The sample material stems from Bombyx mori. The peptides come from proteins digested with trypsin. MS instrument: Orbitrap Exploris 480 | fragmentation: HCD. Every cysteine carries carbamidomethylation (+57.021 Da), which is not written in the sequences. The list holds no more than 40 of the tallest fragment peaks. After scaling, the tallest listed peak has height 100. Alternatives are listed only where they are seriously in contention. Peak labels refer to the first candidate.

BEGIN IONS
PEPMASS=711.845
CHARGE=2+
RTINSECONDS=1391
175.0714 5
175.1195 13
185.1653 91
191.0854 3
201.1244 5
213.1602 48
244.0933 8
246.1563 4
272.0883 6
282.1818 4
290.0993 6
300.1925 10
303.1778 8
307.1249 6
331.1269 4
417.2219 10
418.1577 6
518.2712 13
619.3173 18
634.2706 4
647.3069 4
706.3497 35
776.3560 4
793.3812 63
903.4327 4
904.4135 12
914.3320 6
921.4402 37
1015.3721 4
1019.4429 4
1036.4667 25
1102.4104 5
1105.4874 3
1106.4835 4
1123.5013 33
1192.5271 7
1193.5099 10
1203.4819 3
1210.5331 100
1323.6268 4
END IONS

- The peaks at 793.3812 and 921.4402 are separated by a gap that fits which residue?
  gap=128.0590; residue=glutamine (Q); residue mass=128.0586

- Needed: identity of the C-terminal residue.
  The residue is arginine (R).

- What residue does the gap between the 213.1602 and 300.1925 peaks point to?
  Here the gap is 87.0323, a match for serine (S) with its residue mass of 87.0320.

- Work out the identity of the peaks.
  175.07 (int(SS)) | 175.12 (y1) | 185.17 (a2) | 201.12 (int(LS)) | 213.16 (b2) | 244.09 (int(DQ)) | 272.09 (int(SSD-H2O)) | 282.18 (b3-H2O) | 290.10 (int(SSD)) | 300.19 (b3) | 303.18 (y2) | 331.13 (int(SDQ)) | 417.22 (y3) | 418.16 (int(SSDQ)) | 518.27 (y4) | 619.32 (y5) | 706.35 (y6) | 776.36 (y7-NH3) | 793.38 (y7) | 903.43 (y8-H2O) | 904.41 (y8-NH3) | 921.44 (y8) | 1019.44 (y9-NH3) | 1036.47 (y9) | 1105.49 (y10-H2O) | 1106.48 (y10-NH3) | 1123.50 (y10) | 1192.53 (y11-H2O) | 1193.51 (y11-NH3) | 1210.53 (y11) | 1323.63 (y12)

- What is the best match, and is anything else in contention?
  VLSSDQSSTTNQR [high]

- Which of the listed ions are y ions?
  y1, y2, y3, y4, y5, y6, y7, y8, y9, y10, y11 and y12.

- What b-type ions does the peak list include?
  b2 and b3.

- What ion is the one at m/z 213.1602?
  Peak at m/z 213.1602, assigned b2: the first 2 residues (VL), charge 1+.

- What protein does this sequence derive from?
  Titin (A0A8R2R2V0), residues 3830 to 3842 (shared; other genes: 1).